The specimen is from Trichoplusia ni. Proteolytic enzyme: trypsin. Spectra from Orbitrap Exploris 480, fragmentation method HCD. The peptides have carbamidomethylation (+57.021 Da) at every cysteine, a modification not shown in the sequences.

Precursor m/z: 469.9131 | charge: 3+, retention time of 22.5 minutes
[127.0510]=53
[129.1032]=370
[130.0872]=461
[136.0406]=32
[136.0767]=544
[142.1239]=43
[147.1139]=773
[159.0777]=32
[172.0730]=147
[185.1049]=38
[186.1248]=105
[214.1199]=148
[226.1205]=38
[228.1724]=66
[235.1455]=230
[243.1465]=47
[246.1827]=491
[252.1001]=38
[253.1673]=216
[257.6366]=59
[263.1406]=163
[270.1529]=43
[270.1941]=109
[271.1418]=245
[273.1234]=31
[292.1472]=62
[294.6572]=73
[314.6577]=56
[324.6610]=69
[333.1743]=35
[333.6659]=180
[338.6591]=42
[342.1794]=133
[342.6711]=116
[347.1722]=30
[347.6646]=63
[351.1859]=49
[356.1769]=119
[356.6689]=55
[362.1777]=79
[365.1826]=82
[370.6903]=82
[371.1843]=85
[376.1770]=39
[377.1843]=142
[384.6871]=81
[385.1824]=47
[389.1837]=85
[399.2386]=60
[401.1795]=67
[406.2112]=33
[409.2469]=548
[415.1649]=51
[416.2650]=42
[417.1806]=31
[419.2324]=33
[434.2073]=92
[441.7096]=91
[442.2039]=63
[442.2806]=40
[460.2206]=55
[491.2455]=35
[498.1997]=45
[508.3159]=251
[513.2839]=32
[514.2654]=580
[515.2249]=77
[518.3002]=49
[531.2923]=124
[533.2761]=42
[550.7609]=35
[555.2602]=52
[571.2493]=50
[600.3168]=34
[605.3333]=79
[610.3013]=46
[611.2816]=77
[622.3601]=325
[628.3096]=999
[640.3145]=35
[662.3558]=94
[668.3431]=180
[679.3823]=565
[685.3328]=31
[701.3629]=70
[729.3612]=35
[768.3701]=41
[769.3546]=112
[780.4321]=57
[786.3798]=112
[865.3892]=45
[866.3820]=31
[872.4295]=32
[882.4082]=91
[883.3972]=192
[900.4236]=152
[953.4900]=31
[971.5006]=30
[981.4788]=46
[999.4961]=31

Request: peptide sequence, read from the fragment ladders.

In neutral form, the 3+ precursor at m/z 469.9131 has a mass of 1406.717 Da.

y series, read from the C-terminus, starting from water plus a proton (19.018):
y1 147.1139: +128.0961 = K
y2 246.1827: +99.0688 = V
y3 409.2469: +163.0642 = Y
y4 508.3159: +99.0690 = V
y5 622.3601: +114.0442 = N
y6 679.3823: +57.0222 = G
y7 780.4321: +101.0498 = T
Spacing between the final y ion and MH+: 627.29 = an open gap

The b ions, taken from the N-terminus, build up from a proton (1.007):
b2 270.1941: +269.1868 = a gap consistent with L/I + R
b3 399.2386: +129.0445 = E
b4 514.2654: +115.0268 = D
b5 628.3096: +114.0442 = N
b6 729.3612: +101.0516 = T
b7 786.3798: +57.0186 = G
b8 900.4236: +114.0438 = N
b9 999.4961: +99.0725 = V
What is left from the last b ion to MH+ less water: 390.22 = an open gap

These singly charged ions give only part of the sequence: <269.1868>EDNTGNVYVK.

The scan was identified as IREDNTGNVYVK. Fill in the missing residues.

- IR: calculated 269.185, observed 269.1868
The whole peptide comes to 1406.715 Da, against 1406.717 measured.

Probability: 0.99
Matched peaks:
147.11,y1
246.18,y2
409.25,y3
508.32,y4
622.36,y5
679.38,y6
780.43,y7
270.19,b2
399.24,b3
514.27,b4
257.64,b4 2+
628.31,b5
314.66,b5 2+
729.36,b6
365.18,b6 2+
786.38,b7
900.42,b8
999.50,b9
129.10,y1-H2O
130.09,y1-NH3
228.17,y2-H2O
605.33,y5-NH3
662.36,y6-NH3
253.17,b2-NH3
610.30,b5-H2O
611.28,b5-NH3
356.18,b6-H2O 2+
356.67,b6-NH3 2+
768.37,b7-H2O
769.35,b7-NH3
384.69,b7-H2O 2+
385.18,b7-NH3 2+
882.41,b8-H2O
883.40,b8-NH3
441.71,b8-H2O 2+
442.20,b8-NH3 2+
981.48,b9-H2O
491.25,b9-H2O 2+
600.32,a5
701.36,a6
872.43,a8
971.50,a9
159.08,internal-TG
172.07,internal-GN
186.12,internal-NV-CO
214.12,internal-NV
235.15,internal-VY-CO
263.14,internal-VY
271.14,internal-GNV
273.12,internal-NTG
377.18,internal-NVY
401.18,internal-RED
434.21,internal-GNVY
515.22,internal-REDN
136.08,Imm-Y